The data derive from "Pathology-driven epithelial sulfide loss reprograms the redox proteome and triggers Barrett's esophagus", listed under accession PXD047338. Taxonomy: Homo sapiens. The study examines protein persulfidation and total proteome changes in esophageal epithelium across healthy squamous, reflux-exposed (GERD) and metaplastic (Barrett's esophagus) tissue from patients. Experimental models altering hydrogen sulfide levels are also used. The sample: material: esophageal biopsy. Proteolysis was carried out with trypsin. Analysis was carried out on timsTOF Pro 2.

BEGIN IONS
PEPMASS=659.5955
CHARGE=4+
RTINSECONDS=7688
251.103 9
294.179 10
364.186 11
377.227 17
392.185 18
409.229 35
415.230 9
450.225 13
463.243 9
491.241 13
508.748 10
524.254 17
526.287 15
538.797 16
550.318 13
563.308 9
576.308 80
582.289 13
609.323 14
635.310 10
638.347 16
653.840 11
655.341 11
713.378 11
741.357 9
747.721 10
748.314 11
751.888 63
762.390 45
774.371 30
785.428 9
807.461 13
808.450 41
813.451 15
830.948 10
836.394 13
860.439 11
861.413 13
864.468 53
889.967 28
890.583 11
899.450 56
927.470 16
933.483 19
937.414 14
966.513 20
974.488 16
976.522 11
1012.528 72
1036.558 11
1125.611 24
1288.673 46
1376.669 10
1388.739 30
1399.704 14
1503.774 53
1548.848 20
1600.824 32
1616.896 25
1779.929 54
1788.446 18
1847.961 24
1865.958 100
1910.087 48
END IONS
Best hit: LISPESTVM[Oxidation]LLEAQAATGGIIDPHR - 90%
Molecular formula: C114H191N31O38S
Precursor mass error: -6.0 ppm
Matched intensity: 15%
Bond coverage: 7 of 24
Source protein: Desmoplakin (DSP, P15924)
Position in protein: 2039-2063
Taxon: Homo sapiens
Neutral mass: 2634.353 Da
Residues whose order the peaks leave open: L1-M9, L10-E12, A13-A15, A16-T17, G19-I21, P23-R25
Ion assignments:
864.468  y8+
1288.673  y13-H2O+
409.229  y3+
524.254  y4+
974.488  b9+
609.323  b6-H2O+
807.461  y7+
653.840  y13++
655.341  parent-NH3++++
1036.558  y10+
Probably mixed in: LSYLDVYLIHWPQGFK [z=3] - y2+ 294.179, b3+ 364.186, y6+ 762.390, y7+ 899.450, y15+ 1865.958